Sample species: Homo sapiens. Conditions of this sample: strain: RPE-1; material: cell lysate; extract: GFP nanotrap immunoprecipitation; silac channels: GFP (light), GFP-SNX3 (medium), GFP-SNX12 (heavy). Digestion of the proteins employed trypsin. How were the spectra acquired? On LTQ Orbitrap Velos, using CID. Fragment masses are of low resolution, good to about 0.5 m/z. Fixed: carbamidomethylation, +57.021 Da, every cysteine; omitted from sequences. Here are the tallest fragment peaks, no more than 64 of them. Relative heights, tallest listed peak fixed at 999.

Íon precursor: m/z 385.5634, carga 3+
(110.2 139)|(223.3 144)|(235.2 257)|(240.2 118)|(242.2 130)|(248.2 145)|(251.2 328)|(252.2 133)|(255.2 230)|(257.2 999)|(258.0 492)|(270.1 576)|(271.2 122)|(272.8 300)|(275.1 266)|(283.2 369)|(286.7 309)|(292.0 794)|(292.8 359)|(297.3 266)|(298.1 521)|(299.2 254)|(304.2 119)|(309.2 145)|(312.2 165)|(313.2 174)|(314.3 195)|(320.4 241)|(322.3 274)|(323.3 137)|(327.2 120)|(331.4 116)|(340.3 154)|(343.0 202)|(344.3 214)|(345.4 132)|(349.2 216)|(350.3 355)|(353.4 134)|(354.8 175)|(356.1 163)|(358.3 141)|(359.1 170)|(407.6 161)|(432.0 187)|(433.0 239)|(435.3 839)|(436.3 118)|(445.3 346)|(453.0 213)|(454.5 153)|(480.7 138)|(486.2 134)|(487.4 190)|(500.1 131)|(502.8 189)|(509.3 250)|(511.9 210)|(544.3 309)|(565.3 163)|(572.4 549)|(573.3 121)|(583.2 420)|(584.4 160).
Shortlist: {"HLALHPHTPK(+4)": "firm"}
Calculated monoisotopic mass: 1153.6658 Da
Mass error: +2.2 ppm
Bond coverage: 8 of 9
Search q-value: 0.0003
From protein: TELO2-interacting protein 1 homolog (TTI1, O43156)
Location: 708-717
Measured neutral mass: 1153.668 Da
Fragment ions: 248.2 -> y2+, 251.2 -> b2+, 286.7 -> b5++, 292.0 -> y5++, 304.2 -> b3-H2O+, 349.2 -> y3+, 435.3 -> b4+, 436.3 -> b4+ isotope, 453.0 -> y8++, 454.5 -> b8++, 486.2 -> y4+, 502.8 -> b9++, 509.3 -> y9++, 572.4 -> b5+, 573.3 -> b5+ isotope, 583.2 -> y5+, 584.4 -> y5+ isotope